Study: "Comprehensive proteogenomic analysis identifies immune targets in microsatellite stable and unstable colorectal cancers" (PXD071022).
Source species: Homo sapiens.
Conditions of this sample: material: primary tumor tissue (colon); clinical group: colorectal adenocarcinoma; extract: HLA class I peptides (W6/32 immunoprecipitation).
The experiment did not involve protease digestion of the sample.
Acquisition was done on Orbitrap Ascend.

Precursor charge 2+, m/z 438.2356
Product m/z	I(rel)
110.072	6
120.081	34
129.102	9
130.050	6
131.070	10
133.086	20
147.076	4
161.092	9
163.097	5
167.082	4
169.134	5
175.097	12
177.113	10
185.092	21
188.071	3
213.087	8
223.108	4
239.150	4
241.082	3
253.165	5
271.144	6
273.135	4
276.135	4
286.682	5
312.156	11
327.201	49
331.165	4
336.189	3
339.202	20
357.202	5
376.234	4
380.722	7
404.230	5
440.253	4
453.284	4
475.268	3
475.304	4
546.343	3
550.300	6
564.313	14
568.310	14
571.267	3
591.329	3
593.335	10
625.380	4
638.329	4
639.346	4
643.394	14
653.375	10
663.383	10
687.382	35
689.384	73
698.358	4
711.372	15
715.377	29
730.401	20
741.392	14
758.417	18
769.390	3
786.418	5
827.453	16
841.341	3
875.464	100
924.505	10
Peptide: DPVKQFAA
Est. probability: 99%
Modified residues: none
Elemental formula: C40H62N10O12
Precursor mass error: +2.0 ppm
Protein's organism: Homo sapiens
Neutral mass: 874.457 Da
Matched peaks: 120.081 imm F | 161.092 y_2 | 185.092 a_2 | 213.087 b_2 | 312.156 b_3 | 380.722 y_7++ | 404.230 internal KQF | 440.253 b_4 | 453.284 internal PVKQ | 475.268 internal KQFA | 550.300 b_5-H2O | 564.313 y_5 | 568.310 b_5 | 663.383 y_6 | 687.382 a_6 | 698.358 b_6-NH3 | 715.377 b_6 | 758.417 a_7 | 769.390 b_7-NH3 | 786.418 b_7 | 875.464 precursor